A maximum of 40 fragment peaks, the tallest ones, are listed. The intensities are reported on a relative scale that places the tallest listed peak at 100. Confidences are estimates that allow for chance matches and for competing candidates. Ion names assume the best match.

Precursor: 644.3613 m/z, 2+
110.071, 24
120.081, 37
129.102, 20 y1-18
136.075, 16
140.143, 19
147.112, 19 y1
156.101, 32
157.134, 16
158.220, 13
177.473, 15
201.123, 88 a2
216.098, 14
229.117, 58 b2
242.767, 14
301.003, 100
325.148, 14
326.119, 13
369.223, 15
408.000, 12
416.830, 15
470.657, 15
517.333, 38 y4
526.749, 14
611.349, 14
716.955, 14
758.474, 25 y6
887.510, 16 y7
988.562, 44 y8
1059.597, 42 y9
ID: DIATELQGK(+72.02)LK
Probability: 90%
Runners-up: -
Modifications: lactylation on K9; Molecular formula: C56H98N14O20; Error: -0.1 ppm; Bonds covered: 6 of 10; From protein: Transferrin (LOC113213022, A0A6J1TAF8); Protein positions: 299-309; Residues whose order the peaks leave open: D1-I2, L6-Q7, G8-L10

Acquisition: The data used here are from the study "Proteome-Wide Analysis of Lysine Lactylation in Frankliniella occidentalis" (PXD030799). This sample is of Frankliniella sp. BIOUG14947-G11 origin. Recorded for this sample: material: whole insect; extract: anti-lactyllysine immunoaffinity enrichment. Digestion enzyme: trypsin. Spectra were acquired by HCD fragmentation; the instrument was Q Exactive HF.